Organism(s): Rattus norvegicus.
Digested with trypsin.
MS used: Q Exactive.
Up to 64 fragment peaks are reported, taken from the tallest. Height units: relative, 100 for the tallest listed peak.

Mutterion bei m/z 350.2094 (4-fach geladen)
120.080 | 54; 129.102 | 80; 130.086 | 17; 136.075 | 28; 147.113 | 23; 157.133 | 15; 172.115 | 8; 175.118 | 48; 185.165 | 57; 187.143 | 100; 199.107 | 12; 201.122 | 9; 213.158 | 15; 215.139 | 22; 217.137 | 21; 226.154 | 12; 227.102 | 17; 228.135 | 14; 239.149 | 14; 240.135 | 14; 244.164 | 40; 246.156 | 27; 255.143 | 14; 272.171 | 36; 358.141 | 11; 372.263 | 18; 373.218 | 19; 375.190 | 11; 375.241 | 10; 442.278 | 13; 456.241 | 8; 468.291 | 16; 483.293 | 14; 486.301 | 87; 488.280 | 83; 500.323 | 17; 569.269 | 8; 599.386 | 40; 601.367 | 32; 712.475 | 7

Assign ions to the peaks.
147.113 y(1) | 244.164 y(2) | 372.263 y(3) | 500.323 y(4) | 599.386 y(5) | 712.475 y(6) | 129.102 y(1)-H2O | 130.086 y(1)-NH3 | 226.154 y(2)-H2O | 483.293 y(4)-NH3

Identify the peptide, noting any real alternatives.
VKTPEMIVQKPK
Certainty: firm
Alternative assignments: n/a

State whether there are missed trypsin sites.
1 missed: after K2.

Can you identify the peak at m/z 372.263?
That's y(3) at m/z 372.263, in other words the last 3 residues (KPK), charge 1+.